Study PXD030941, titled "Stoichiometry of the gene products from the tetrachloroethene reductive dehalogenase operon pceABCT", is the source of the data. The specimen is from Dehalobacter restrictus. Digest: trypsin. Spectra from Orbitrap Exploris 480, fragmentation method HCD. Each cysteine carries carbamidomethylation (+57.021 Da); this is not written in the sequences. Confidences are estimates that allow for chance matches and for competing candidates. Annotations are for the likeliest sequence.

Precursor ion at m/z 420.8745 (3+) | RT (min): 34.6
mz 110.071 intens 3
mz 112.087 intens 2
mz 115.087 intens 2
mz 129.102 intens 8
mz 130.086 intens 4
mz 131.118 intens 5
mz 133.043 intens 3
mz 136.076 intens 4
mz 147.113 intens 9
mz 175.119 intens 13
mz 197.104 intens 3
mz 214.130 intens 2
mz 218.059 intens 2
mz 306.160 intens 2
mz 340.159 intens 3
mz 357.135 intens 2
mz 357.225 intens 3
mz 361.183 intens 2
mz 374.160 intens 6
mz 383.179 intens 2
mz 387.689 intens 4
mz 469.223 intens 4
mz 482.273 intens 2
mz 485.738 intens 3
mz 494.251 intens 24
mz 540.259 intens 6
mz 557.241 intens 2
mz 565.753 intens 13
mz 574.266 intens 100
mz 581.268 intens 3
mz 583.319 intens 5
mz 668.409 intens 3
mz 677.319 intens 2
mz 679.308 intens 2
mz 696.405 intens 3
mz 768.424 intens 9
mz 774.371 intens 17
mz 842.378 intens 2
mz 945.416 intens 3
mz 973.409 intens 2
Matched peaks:
175.119  y1
306.160  y2
469.223  y3
540.259  y4
677.319  y5
774.371  y6
387.689  y6++
494.251  y8++
574.266  y9++
383.179  y9+++
361.183  b6++
485.738  y8-NH3++
565.753  y9-NH3++
214.130  int GR
218.059  int CG
374.160  int CGR
110.071  imm. H
112.087  imm. R-NH3
133.043  imm. C(cam)
136.076  imm. Y
First choice: ICGRPHAYMR
Estimated probability: 99%
Mods: only the fixed ones
Formula: C53H85N19O13S2
Theoretical neutral mass: 1259.6016 Da
Error: +0.1 ppm
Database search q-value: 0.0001
Protein match: Small ribosomal subunit protein uS14 (rpsZ, A0A857DHE9)
Species: Dehalobacter restrictus